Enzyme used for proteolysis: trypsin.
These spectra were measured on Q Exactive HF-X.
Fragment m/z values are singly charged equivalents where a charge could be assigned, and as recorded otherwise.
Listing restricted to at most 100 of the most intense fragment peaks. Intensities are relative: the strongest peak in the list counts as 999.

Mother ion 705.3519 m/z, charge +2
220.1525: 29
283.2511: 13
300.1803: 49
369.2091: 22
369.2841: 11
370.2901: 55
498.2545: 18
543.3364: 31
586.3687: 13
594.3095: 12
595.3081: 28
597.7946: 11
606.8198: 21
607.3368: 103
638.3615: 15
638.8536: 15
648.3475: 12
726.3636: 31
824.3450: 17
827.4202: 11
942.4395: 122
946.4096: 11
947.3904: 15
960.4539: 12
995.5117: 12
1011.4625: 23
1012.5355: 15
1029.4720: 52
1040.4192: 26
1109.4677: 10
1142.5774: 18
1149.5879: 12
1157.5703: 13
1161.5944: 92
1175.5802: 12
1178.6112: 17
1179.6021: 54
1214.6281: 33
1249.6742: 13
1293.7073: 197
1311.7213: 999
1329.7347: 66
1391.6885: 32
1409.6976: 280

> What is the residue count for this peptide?
Residue count: 11.

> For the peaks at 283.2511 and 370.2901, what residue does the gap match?
With a residue mass of 87.0320, serine (S) matches the gap of 87.0390.

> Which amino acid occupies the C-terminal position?
That is lysine (K).

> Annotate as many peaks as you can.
{"precursor": 1409.6976, "b8-H3PO4": 942.4395, "b10-H3PO4": 1161.5944, "y3": 370.2901, "b9-H3PO4": 1029.4720, "b2": 300.1803, "b6-H3PO4": 726.3636, "b8": 1040.4192, "b3-H3PO4": 369.2091, "b4-H3PO4": 498.2545, "b6": 824.3450, "y9-H3PO4": 1012.5355, "y5": 586.3687, "y2": 283.2511, "y10-H3PO4": 1149.5879, "b7-H3PO4": 827.4202, "b9-H2O": 1109.4677}

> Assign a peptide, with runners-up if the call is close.
R[+6.0201]HS[+79.9663]EVETDSK[+4.0251]K[+4.0251]
Estimated confidence: 99%

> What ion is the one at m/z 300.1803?
For m/z 300.1803, the assignment is b2: the first 2 residues (RH), charge 1+.

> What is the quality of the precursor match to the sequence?
Calculation gives m/z 705.3520, hence an error of -0.2 ppm.